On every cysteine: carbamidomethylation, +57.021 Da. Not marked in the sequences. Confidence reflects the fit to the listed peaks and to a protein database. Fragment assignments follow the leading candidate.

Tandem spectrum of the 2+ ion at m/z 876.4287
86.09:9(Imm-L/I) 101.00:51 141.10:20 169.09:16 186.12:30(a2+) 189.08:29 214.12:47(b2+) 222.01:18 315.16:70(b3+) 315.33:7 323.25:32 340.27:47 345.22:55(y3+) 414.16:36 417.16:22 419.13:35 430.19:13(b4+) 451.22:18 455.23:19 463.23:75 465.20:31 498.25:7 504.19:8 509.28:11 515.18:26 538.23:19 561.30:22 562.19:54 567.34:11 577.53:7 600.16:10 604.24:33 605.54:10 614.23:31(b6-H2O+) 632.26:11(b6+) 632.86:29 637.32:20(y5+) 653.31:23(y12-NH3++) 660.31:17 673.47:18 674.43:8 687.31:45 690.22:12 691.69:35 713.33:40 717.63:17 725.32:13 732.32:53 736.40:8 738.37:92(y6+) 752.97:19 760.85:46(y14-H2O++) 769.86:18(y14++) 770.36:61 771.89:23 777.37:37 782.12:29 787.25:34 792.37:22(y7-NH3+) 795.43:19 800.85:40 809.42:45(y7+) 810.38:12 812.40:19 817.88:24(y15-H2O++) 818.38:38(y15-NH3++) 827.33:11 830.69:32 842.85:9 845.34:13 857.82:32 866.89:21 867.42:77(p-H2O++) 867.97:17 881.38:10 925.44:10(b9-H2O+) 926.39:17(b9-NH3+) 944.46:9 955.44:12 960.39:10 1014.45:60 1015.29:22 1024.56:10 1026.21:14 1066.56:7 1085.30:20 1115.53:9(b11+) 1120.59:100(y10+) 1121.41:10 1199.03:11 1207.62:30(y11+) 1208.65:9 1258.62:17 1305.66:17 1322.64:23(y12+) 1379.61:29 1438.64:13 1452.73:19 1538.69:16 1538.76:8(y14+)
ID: VNTDDSPTIATEYGIR
Confidence in the match: 0.99
Next best: none
Modified residues: none
Elemental formula: C74H118N20O29
Theoretical neutral mass: 1750.8374 Da
Backbone bonds with an ion: 9 of 15
From protein: Thioredoxin M4 (L484_002920, W9QYV9)
Position in protein: 138-153

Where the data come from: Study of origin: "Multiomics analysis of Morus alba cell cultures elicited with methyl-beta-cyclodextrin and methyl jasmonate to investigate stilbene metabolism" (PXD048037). Taxonomy: Morus alba. Experimental condition: material: suspension culture cells; extract: total protein, phenol extraction, tryptic digest. Digestion of the proteins employed trypsin. The spectra come from 6550 iFunnel Q-TOF LC/MS, and fragmentation was by CID.